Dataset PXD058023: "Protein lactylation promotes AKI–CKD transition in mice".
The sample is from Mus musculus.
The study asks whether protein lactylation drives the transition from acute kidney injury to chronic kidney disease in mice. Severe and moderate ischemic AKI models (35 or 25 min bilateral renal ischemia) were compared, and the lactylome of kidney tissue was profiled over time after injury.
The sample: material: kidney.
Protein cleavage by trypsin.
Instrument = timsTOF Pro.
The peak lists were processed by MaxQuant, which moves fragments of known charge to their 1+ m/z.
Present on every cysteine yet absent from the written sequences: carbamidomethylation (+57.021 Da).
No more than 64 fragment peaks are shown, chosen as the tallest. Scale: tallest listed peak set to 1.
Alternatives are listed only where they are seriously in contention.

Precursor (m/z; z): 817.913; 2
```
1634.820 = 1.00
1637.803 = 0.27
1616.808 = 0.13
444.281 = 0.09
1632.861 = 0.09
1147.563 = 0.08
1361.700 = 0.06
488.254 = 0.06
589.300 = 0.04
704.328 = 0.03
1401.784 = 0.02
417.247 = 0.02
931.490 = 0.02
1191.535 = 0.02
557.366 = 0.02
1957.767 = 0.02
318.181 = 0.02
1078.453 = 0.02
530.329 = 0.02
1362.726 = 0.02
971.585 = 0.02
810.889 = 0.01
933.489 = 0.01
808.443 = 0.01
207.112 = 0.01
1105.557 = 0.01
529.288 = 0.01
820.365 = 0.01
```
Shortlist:
1. CIK[hydroxyisobutyryl]TDCDVLPTVK (prob. 0.90)
Elemental formula: C69H119N17O24S2
Theoretical neutral mass: 1633.8055 Da
Bond coverage: 6 of 12
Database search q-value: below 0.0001
Source protein: Complement factor H (Cfh, P06909)
Residues: 989-1001
Precursor neutral mass: 1633.811 Da
Residues whose order the peaks leave open: C1-I2, C6-V8, P10-K13
Fragment ions:
```
1634.820 = 1.00 = parent
1637.803 = 0.27 = n/a
1616.808 = 0.13 = n/a
444.281 = 0.09 = y4
1632.861 = 0.09 = n/a
1147.563 = 0.08 = y10
1361.700 = 0.06 = y11
488.254 = 0.06 = b3
589.300 = 0.04 = b4
704.328 = 0.03 = b5
1401.784 = 0.02 = n/a
417.247 = 0.02 = n/a
931.490 = 0.02 = y8
1191.535 = 0.02 = b9
557.366 = 0.02 = y5
1957.767 = 0.02 = n/a
318.181 = 0.02 = n/a
1078.453 = 0.02 = b8
530.329 = 0.02 = n/a
1362.726 = 0.02 = n/a
971.585 = 0.02 = n/a
810.889 = 0.01 = n/a
933.489 = 0.01 = n/a
808.443 = 0.01 = n/a
207.112 = 0.01 = n/a
1105.557 = 0.01 = n/a
529.288 = 0.01 = n/a
820.365 = 0.01 = n/a
```